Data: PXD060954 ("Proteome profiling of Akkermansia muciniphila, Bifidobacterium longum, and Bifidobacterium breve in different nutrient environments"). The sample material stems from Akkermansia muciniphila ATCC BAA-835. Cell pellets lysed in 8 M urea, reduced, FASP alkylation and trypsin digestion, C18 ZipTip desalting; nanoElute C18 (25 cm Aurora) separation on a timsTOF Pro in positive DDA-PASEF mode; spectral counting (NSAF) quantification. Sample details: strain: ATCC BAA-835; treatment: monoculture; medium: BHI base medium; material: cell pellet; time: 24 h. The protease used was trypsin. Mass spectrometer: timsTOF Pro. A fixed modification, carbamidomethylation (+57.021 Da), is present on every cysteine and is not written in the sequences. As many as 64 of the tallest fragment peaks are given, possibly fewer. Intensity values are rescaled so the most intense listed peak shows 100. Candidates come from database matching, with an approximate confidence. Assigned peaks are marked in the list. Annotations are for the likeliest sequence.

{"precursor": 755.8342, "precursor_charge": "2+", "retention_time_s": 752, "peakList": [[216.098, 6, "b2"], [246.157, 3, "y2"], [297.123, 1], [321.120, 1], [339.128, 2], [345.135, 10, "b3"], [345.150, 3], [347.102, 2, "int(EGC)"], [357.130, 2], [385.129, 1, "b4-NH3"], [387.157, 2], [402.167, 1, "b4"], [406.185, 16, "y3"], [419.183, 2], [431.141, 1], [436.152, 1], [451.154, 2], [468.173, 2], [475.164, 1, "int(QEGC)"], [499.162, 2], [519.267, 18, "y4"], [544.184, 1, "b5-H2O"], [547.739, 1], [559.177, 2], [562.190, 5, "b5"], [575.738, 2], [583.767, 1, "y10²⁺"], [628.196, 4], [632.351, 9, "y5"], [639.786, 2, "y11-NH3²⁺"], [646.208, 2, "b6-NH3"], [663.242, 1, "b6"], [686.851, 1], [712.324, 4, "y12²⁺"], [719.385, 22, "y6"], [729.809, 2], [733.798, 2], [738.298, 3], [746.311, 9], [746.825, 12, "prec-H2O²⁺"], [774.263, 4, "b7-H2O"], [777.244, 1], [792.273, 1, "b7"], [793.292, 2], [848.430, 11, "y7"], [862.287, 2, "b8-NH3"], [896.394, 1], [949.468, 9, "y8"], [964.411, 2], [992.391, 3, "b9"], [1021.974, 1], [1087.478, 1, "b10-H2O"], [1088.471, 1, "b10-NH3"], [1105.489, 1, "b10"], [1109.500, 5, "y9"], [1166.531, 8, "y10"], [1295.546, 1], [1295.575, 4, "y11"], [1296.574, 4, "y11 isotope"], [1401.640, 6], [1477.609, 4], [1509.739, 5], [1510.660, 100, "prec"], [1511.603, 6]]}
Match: SQEGCTESIICAR
P(correct): 99%
Other contenders: none close
Mods: only the fixed ones
Elemental formula: C58H99N19O24S2
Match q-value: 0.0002
From protein: Alpha-N-acetylglucosaminidase (Amuc_1220, B2URG0)
Position in protein: 488-500
Organism: Akkermansia muciniphila
Precursor neutral mass: 1509.654 Da